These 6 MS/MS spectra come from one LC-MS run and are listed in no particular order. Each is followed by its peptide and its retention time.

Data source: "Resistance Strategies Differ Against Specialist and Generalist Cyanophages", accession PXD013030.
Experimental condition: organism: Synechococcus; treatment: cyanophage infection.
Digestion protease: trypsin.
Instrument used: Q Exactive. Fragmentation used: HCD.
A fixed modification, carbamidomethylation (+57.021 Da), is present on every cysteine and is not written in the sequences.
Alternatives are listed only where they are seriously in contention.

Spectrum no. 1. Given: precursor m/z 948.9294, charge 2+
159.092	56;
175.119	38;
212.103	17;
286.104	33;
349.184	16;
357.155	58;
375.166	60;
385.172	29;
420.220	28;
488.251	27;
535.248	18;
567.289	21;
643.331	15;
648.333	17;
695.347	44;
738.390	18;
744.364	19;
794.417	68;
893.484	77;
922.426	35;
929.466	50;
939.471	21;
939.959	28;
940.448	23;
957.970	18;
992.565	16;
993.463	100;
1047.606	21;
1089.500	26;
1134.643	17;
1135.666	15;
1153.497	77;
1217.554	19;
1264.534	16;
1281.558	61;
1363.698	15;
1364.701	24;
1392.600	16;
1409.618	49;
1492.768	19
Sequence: TSWLQQCPTM[Oxidation]LDASSR
Match confidence: very likely, 90%
Identified fragments:
imm(W): 159.092
y1: 175.119
y3: 349.184
b3-H2O: 357.155
b3: 375.166
y4: 420.220
b4: 488.251
y5: 535.248
y6: 648.333
b6: 744.364
y9-CH4SO: 929.466
y9: 993.463
y10-CH4SO: 1089.500
y10: 1153.497
y11-CH4SO: 1217.554
y11-NH3: 1264.534
y11: 1281.558
y12-NH3: 1392.600
y12: 1409.618
Recorded at 142.3 min

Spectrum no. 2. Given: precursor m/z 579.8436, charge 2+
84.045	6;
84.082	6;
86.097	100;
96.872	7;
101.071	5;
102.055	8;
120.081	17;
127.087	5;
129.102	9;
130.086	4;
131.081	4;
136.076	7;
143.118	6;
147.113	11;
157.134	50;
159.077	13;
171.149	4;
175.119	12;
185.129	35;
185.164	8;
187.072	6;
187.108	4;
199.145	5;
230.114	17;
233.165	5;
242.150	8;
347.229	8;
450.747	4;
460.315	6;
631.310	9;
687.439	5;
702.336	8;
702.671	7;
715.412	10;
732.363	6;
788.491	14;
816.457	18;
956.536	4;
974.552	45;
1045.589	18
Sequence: LAGETNLLTVK
Match confidence: near certain, 99%
Identified fragments:
imm(E-H2O): 84.045
imm(K-NH3): 84.082
imm(L/I): 86.097
imm(E): 102.055
y1-H2O: 129.102
y1-NH3: 130.086
y1: 147.113
a2: 157.134
internal-GE-CO: 159.077
b2: 185.129
internal-GE: 187.072
b3: 242.150
y3: 347.229
y4: 460.315
y6: 687.439
y7: 788.491
y9-H2O: 956.536
y9: 974.552
y10: 1045.589
Recorded at 126.0 min

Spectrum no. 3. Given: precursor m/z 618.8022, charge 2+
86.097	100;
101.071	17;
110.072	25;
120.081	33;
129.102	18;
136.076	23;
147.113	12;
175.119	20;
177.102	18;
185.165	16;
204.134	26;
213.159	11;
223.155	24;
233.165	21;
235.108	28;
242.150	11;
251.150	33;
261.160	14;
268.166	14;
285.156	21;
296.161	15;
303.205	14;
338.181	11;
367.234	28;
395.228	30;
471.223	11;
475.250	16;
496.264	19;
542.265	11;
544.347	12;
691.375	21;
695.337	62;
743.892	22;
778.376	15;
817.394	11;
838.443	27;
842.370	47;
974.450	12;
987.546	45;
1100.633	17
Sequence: [Gln->pyro-Glu]-QALVM[Oxidation]GYGDVGK
Match confidence: near certain, 99%
Identified fragments:
imm(L/I): 86.097
imm(Q): 101.071
y1-H2O: 129.102
imm(Y): 136.076
y1: 147.113
internal-LV-CO: 185.165
y2: 204.134
internal-LV: 213.159
a3: 268.166
b3: 296.161
y3: 303.205
a4: 367.234
b4: 395.228
y9++: 471.223
y5: 475.250
b5: 542.265
y7: 695.337
y8-CH4SO: 778.376
y8: 842.370
Recorded at 136.7 min

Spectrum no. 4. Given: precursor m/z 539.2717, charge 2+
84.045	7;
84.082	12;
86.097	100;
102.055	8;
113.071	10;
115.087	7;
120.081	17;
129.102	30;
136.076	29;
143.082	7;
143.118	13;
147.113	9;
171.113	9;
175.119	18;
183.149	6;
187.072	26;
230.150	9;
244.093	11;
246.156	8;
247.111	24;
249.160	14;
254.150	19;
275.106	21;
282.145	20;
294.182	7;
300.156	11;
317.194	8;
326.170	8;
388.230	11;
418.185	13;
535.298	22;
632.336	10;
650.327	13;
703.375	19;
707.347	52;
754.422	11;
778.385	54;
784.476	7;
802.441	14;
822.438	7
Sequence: EGIAGDFAAAR
Match confidence: near certain, 99%
Identified fragments:
imm(E-H2O): 84.045
imm(L/I): 86.097
a1: 102.055
internal-AA-CO: 115.087
imm(F): 120.081
internal-AA: 143.082
internal-GI-CO: 143.118
internal-GI: 171.113
y1: 175.119
b2: 187.072
internal-AGD: 244.093
y2: 246.156
b3-H2O: 282.145
b3: 300.156
y3: 317.194
y4: 388.230
y5: 535.298
y6: 650.327
y7: 707.347
y8: 778.385
Recorded at 112.9 min

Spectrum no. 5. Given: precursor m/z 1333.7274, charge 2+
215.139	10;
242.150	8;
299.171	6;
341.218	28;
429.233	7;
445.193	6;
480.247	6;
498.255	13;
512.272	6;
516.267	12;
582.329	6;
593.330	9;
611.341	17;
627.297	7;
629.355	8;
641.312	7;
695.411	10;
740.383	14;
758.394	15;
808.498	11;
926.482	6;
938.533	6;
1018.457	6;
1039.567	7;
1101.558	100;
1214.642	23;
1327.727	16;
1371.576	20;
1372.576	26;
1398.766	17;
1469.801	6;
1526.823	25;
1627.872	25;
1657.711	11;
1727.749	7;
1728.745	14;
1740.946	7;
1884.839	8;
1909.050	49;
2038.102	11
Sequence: TIVDSIEPALTGAALIPFEQATSPPK
Match confidence: near certain, 99%
Identified fragments:
b2: 215.139
y3: 341.218
b4: 429.233
internal-DSIE: 445.193
b5-H2O: 498.255
y5-NH3: 512.272
b5: 516.267
y6-H2O: 582.329
b6-H2O: 611.341
b6: 629.355
b7-H2O: 740.383
b7: 758.394
b9: 926.482
b10: 1039.567
y10: 1101.558
y11: 1214.642
y12: 1327.727
y13: 1398.766
y14: 1469.801
y15: 1526.823
y16: 1627.872
y17: 1740.946
y19: 1909.050
y20: 2038.102
Recorded at 226.9 min

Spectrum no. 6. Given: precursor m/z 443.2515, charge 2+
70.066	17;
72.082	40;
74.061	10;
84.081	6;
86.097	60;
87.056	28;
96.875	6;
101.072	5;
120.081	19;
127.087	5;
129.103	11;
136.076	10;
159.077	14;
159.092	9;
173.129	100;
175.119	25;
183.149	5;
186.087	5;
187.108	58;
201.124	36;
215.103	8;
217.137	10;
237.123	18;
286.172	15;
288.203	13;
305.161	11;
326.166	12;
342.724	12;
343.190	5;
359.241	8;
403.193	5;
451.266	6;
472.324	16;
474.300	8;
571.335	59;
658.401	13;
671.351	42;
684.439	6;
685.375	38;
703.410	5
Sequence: SLNPWLR
Match confidence: very likely, 95%
Identified fragments:
imm(P): 70.066
imm(L/I): 86.097
imm(N): 87.056
imm(W): 159.092
a2: 173.129
y1: 175.119
b2: 201.124
y4++: 286.172
y2: 288.203
y5++: 343.190
y4: 571.335
y5: 685.375
Recorded at 135.6 min